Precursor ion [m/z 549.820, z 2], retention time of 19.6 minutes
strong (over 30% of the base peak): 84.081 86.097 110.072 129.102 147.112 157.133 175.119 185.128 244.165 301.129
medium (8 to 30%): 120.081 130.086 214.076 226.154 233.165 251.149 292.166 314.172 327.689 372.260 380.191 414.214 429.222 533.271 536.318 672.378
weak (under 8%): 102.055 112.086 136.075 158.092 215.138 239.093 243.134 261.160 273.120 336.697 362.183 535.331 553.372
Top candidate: AIELHYKPK
Match confidence: tentative
Competing matches: ALELHYKPK, tentative
Measured neutral mass: 1097.625 Da
Fragment ions (first sequence): 157.133 = a2, 129.102 = y1-H2O, 86.097 = imm L/I, 84.081 = imm K-NH3, 185.128 = b2, 244.165 = y2, 110.072 = imm H, 301.129 = internal HY, 147.112 = y1, 226.154 = y2-H2O, 130.086 = y1-NH3, 380.191 = internal ELH, 314.172 = b3, 372.260 = y3, 414.214 = internal LHY, 292.166 = internal YK, 251.149 = internal LH, 672.378 = y5, 429.222 = internal HYK, 243.134 = internal IE, 362.183 = internal ELH-H2O, 215.138 = internal IE-CO, 336.697 = y5^2, 535.331 = y4, 102.055 = imm E, 136.075 = imm Y

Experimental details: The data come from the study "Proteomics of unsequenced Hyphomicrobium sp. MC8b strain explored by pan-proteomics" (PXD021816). Species of origin: Hyphomicrobium sp. MC8b. Conditions of this sample: strain: MC8b; material: cells; medium: mineral minimal medium; time: exponential phase; genome: PRJEB40967. The peptides come from proteins digested with trypsin. Run on Q Exactive HF.